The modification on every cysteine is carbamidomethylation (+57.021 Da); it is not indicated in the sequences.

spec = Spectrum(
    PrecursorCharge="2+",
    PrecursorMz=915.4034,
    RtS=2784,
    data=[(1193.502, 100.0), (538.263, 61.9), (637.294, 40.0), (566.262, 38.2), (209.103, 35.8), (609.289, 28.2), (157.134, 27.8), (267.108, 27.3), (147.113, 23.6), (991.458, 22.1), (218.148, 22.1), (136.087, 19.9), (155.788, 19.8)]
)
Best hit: AIDEHAPDAAMQCAMAK - 0.90
Formula: C74H120N22O26S3
Calculated mass: 1828.7906 Da
Share of listed intensity explained: 85%
Bond coverage: 5 of 16
Fragment matches:
ion	m/z
y11	1193.502
a5	538.263
b6	637.294
b5	566.262
internal-HA	209.103
a2	157.134
internal-EH	267.108
y1	147.113
b10	991.458
y2	218.148

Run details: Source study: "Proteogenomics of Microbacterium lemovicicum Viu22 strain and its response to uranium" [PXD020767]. Organism(s): Microbacterium sp. LEw-1055. Experimental condition: strain: Viu22. Proteins were cut into peptides with trypsin. The instrument used was Q Exactive HF.